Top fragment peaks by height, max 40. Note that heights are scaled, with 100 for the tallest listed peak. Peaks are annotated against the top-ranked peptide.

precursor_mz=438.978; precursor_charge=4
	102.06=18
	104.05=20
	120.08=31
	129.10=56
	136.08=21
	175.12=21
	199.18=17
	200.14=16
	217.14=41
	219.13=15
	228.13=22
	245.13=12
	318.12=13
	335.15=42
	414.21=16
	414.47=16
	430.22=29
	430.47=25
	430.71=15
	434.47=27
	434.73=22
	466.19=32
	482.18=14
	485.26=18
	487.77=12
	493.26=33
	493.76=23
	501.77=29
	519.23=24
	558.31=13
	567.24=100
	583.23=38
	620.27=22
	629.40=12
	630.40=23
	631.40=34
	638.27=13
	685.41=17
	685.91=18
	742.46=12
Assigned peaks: y1 +R = 175.12; y2 +C[+57.0215] = 335.15; y3 +M = 466.19; y4 +T = 567.24; y5 +A = 638.27; y12+++ = 493.26; b8++ = 501.77; b9++ +L = 558.31; y2-NH3 = 318.12; y5-H2O = 620.27; precursor-H2O++++ = 434.47; imm E = 102.06; imm M = 104.05; precursor-H2O++++ isotope = 434.73
Leading candidate: KM[+15.9949]EKELINLATMC[+57.0215]R, 0.99
Monoisotopic mass: 1751.8732 Da
Cleavages seen: 7 of 13

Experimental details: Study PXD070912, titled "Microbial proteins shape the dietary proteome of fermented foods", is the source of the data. Bead-beating lysis in 5% SDS, S-Trap digestion with trypsin, 1 µg peptides on 75 cm PepMap C18 nanoLC, 140 min gradient, Orbitrap Exploris 480 DDA top-15. Conditions of this sample: material: tempeh; extract: SDS lysate, S-Trap tryptic peptides. Proteolysis was carried out with trypsin. Fragment spectra were generated by HCD and measured on Orbitrap Exploris 480.